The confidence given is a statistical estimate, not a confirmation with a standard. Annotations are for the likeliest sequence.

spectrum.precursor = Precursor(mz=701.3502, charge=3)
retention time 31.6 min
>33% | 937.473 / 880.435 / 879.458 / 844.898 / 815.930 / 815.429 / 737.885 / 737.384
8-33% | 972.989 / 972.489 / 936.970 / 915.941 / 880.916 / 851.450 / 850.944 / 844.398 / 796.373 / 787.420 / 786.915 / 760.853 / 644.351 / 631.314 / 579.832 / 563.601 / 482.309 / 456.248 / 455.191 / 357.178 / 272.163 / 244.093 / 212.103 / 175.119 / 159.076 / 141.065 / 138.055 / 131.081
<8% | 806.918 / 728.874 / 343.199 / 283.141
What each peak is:
- y15²⁺ iso1, 815.930
- y13²⁺ iso1, 737.885
- y15²⁺, 815.429
- y13²⁺, 737.384
- y17²⁺, 879.458
- y18²⁺ iso1, 937.473
- y19²⁺ iso1, 972.989
- y11²⁺, 644.351
- y14²⁺ iso1, 787.420
- y18²⁺, 936.970
- y16²⁺ iso1, 851.450
- b3-H2O, 212.103
- y19²⁺, 972.489
- y16²⁺, 850.944
- y1, 175.119
- b2, 159.076
- y14²⁺, 786.915
- ADG internal, 244.093
- y4, 482.309
- b2-H2O, 141.065
- y10²⁺, 579.832
- a2, 131.081
- b6-H2O, 455.191
- y15-NH3²⁺, 806.918
- y13-NH3²⁺, 728.874
- QGP internal, 283.141
Ranking:
- GTADGAGVADETHQGPRPPLR | 99%
PTMs: none; Chemical formula: C87H140N30O31; Calculated monoisotopic mass: 2101.0301 Da; Precursor error: -0.6 ppm; Cleavages seen: 11 of 20; Measured neutral mass: 2101.029 Da; Order not fixed by the main ion series: G1-T2, A9-D10, T12-R17, P18-L20

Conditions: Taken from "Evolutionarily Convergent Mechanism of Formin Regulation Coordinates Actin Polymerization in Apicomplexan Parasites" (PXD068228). This one is from Toxoplasma gondii ME49. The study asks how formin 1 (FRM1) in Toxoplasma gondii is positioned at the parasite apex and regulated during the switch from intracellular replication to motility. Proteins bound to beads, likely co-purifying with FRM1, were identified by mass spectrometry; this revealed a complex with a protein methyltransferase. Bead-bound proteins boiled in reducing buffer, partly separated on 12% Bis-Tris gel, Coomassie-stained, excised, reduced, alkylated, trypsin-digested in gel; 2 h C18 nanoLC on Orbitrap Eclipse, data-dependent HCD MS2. The protease used was trypsin. The experiment used Orbitrap Eclipse as its mass spectrometer.